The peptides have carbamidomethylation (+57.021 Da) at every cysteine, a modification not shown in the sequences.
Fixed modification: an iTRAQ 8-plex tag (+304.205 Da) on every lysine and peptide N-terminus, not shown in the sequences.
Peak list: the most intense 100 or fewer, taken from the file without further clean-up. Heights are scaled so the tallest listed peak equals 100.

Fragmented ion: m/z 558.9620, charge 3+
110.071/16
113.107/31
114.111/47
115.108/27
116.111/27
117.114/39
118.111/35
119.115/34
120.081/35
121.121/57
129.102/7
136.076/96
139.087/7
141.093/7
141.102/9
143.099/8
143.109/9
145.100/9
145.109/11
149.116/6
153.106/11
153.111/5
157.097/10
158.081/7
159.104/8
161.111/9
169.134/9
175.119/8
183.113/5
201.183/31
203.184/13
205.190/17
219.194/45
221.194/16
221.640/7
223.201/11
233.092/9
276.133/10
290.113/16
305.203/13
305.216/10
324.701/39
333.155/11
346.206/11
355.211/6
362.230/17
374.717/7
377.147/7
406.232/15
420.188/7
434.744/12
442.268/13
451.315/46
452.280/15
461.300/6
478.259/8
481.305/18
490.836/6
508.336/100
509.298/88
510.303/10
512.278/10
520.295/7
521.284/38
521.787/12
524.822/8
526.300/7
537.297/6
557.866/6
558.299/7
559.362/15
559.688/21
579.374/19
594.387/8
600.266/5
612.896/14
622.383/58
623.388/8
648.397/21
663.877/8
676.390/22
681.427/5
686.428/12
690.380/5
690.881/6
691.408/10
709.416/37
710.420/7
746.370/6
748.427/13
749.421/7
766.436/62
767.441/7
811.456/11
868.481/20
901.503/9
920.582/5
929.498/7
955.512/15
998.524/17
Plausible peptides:
1) GFLSGYS[Phospho]AGK 99%
Modifications: phosphorylation on S7 | Elemental formula: C59[13C]14H116N17[15N]2O23P | Precursor mass error: +0.1 ppm | Cleavages seen: 9 of 9 | Precursor neutral mass: 1673.864 Da
Fragment annotation: 113.11 (reporter), 114.11 (reporter), 115.11 (reporter), 116.11 (reporter), 117.11 (reporter), 118.11 (reporter), 119.12 (reporter), 121.12 (reporter), 136.08 (Imm-Y), 305.22 (tag ion), 324.70 (y4-H3PO4²⁺), 362.23 (b1), 406.23 (y5-H3PO4²⁺), 434.74 (y6-H3PO4²⁺), 451.32 (y1), 478.26 (y7-H3PO4²⁺), 481.31 (a2), 508.34 (y2), 509.30 (b2), 510.30 (b2 M+1), 526.30 (prec-H3PO4³⁺), 579.37 (y3), 594.39 (a3), 622.38 (b3), 623.39 (b3 M+1), 648.40 (y4-H3PO4), 681.43 (a4), 691.41 (b4-H2O), 709.42 (b4), 710.42 (b4 M+1), 746.37 (y4), 748.43 (b5-H2O), 749.42 (b5-H2O M+1), 766.44 (b5), 767.44 (b5 M+1), 811.46 (y5-H3PO4), 868.48 (y6-H3PO4), 901.50 (a6), 929.50 (b6), 955.51 (y7-H3PO4), 998.52 (b7-H3PO4)

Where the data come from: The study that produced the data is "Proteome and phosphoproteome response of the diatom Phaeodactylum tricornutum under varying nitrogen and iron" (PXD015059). The material is from Phaeodactylum tricornutum. Conditions of this sample: material: cells; fraction: fraction 2. Instrument of acquisition: LTQ Orbitrap Velos.